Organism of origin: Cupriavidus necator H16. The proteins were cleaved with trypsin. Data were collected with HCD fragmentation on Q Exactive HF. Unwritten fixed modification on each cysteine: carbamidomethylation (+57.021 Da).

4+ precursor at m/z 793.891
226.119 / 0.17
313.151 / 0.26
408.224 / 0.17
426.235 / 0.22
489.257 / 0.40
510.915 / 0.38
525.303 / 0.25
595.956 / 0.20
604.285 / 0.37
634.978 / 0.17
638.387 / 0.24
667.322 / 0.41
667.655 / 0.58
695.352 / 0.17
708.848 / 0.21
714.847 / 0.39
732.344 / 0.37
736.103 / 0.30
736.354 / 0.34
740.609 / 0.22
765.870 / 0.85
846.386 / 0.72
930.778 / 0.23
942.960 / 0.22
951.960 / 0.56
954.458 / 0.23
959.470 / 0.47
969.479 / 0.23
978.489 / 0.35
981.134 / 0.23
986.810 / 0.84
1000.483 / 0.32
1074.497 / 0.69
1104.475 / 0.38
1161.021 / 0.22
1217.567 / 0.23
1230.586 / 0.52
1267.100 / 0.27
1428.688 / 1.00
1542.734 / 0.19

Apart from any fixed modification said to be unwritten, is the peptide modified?
Nope.

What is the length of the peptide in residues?
28 residues.

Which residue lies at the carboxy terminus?
R, arginine.

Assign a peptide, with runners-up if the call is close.
TIPAGSIVLLHACCHNPTGVDLNQDQWR [99%]

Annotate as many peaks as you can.
internal-PAG = 226.12, internal-NPT = 313.15, internal-PAGSI = 426.24, y_3 = 489.26, internal-PAGSIV = 525.30, y_4 = 604.29, y_12^2 = 714.85, y_5 = 732.34, y_6 = 846.39, y_24^3 = 930.78, y_25^3 = 954.46, y_7 = 959.47, y_26^3 = 986.81, y_8 = 1074.50, y_18^2 = 1104.48, y_19^2 = 1161.02, y_20^2 = 1217.57, y_10 = 1230.59, y_21^2 = 1267.10, y_12 = 1428.69, y_13 = 1542.73

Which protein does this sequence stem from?
Aspartate/tyrosine/aromatic aminotransferase (tyrB2, Q0K2A2), residues 168 to 195.